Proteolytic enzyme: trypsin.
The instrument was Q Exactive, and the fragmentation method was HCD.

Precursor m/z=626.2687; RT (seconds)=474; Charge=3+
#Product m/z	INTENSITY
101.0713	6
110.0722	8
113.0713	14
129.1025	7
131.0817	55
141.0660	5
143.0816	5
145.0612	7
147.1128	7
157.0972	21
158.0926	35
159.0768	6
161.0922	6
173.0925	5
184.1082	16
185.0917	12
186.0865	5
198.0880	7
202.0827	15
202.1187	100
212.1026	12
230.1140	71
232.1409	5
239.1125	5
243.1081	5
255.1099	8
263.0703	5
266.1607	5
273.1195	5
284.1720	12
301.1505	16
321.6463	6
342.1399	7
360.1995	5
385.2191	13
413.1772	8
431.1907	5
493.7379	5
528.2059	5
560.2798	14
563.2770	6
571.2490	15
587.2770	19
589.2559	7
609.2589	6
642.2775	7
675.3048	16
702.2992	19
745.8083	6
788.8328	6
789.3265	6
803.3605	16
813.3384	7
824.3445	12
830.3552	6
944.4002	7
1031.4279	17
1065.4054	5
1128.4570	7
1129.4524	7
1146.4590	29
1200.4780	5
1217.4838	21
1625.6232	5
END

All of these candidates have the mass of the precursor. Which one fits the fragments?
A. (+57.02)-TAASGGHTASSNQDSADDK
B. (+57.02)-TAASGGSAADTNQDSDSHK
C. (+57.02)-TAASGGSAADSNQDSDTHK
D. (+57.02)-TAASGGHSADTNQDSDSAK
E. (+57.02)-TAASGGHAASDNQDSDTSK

Candidate C.

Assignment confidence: probable, 90%
Annotated peaks:
101.07: imm. Q
110.07: imm. H
129.10: y1-H2O
131.08: a1
143.08: int AA
145.06: int SG
147.11: y1
159.08: b1
184.11: y3-H2O^2
202.08: int SN
202.12: a2
212.10: b2-H2O
230.11: b2
239.11: int TH
243.11: int NQ
266.16: y2-H2O
273.12: int ASGG
284.17: y2
301.15: b3
385.22: y3
571.25: b7-H2O
587.28: y5
589.26: b7
609.26: y11^2
642.28: b8-H2O
702.30: y6
788.83: y16^2
813.34: y7-NH3
824.34: y17^2
830.36: y7
944.40: y8
1031.43: y9
1128.46: y10-H2O
1129.45: y10-NH3
1146.46: y10
1200.48: y11-NH3
1217.48: y11